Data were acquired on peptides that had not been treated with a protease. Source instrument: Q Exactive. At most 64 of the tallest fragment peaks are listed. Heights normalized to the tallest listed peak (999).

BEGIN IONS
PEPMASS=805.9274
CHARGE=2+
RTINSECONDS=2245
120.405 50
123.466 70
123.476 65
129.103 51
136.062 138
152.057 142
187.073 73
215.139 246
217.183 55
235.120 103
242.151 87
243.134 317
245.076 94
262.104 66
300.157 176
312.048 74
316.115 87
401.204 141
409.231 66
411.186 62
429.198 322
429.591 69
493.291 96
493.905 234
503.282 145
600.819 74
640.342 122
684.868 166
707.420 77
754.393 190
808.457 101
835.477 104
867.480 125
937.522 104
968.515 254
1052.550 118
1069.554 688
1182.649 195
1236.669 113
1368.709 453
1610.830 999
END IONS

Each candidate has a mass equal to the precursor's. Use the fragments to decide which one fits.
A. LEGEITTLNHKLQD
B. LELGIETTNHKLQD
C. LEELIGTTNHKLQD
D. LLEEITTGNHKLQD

LEGEITTLNHKLQD, choice A. Tally of matched b and y ions: 14 for A, 8 for B, 8 for C and 5 for D.

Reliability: very high
Fragment matches: 187.073 (int. EG) | 215.139 (a2) | 242.151 (int. LQ) | 243.134 (b2) | 245.076 (y2-NH3) | 262.104 (y2) | 300.157 (b3) | 316.115 (int. EGE) | 401.204 (a4) | 411.186 (b4-H2O) | 429.198 (b4) | 493.291 (int. LNHK) | 503.282 (y4) | 640.342 (y5) | 684.868 (y12++) | 754.393 (y6) | 867.480 (y7) | 968.515 (y8) | 1052.550 (y9-NH3) | 1069.554 (y9) | 1182.649 (y10) | 1236.669 (b11) | 1368.709 (y12) | 1610.830 (precursor)